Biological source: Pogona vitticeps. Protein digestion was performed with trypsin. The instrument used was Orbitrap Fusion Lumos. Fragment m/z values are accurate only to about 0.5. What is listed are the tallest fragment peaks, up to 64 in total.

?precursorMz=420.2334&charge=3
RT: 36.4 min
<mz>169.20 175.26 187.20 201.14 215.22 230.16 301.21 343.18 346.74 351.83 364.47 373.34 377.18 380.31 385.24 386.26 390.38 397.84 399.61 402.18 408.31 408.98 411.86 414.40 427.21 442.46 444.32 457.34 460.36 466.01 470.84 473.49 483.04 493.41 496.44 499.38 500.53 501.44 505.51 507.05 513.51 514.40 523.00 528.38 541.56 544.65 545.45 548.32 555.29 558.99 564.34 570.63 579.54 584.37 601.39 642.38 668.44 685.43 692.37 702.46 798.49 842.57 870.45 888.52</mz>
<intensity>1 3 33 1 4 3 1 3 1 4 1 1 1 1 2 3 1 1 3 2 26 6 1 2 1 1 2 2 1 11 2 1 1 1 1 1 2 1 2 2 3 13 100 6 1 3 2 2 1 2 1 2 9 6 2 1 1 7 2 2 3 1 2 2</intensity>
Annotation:
175.26: y1
702.46: y6
351.83: y6++
408.31: y7++
466.01: y8++
523.00: y9++
579.54: y10++
215.22: b2
584.37: y5-NH3
685.43: y6-NH3
798.49: y7-NH3
187.20: a2
Top hit: TINDLTAQRAR (0.99)
Monoisotopic mass: 1257.6789 Da
Error: -0.5 ppm
Backbone bonds with an ion: 6 of 10
Protein's organism: Pogona vitticeps